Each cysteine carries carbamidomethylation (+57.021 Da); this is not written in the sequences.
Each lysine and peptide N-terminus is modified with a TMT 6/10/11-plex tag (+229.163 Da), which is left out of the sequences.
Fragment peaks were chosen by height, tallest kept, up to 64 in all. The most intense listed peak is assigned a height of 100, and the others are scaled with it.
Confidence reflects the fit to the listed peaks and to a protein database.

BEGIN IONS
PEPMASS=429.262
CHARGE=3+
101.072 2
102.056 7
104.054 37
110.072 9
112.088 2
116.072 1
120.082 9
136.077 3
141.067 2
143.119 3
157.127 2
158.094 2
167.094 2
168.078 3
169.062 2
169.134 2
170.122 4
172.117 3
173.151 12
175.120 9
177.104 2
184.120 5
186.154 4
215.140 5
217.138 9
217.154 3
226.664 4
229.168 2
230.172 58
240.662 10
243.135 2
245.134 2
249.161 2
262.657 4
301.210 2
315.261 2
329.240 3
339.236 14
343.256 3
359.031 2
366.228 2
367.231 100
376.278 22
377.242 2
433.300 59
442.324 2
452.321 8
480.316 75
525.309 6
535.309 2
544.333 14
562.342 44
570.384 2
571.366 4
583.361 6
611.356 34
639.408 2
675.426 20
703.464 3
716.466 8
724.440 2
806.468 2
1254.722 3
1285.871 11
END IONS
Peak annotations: 376.278 [y1 +K], 433.300 [y2 +G], 217.154 [y2(2+)], 562.342 [y3 +E], 675.426 [y4 +L], 806.468 [y5 +M], 367.231 [b1 +H], 184.120 [b1(2+)], 480.316 [b2 +I], 240.662 [b2(2+)], 611.356 [b3 +M], 724.440 [b4 +L], 544.333 [y3-H2O], 339.236 [a1], 452.321 [a2], 583.361 [a3], 215.140 [internal-LE-CO], 217.138 [internal-IM-CO], 243.135 [internal-LE], 245.134 [internal-IM], 102.056 [imm E], 104.054 [imm M], 110.072 [imm H], 230.172 [tag ion]
Hits:
1. HIMLEGK	very strong
Mods: only the fixed ones
Molecular formula: C52[13C]8H102N12[15N]2O14S
Monoisotopic mass: 1284.7630 Da
Share of listed intensity explained: 80%
Bond coverage: 6 of 6
Protein: Cytochrome c oxidase subunit 2 (ctaC, Q0KES8)
Protein positions: 333-339
Protein's organism: Cupriavidus necator
Residues the ladder does not order: none

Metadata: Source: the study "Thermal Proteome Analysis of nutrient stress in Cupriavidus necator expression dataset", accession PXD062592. Derived from Cupriavidus necator H16. Experimental condition: strain: H16; material: cells. Proteolytic enzyme: trypsin. The spectra were recorded on Q Exactive. Fragment m/z values are singly charged equivalents where a charge could be assigned, and as recorded otherwise.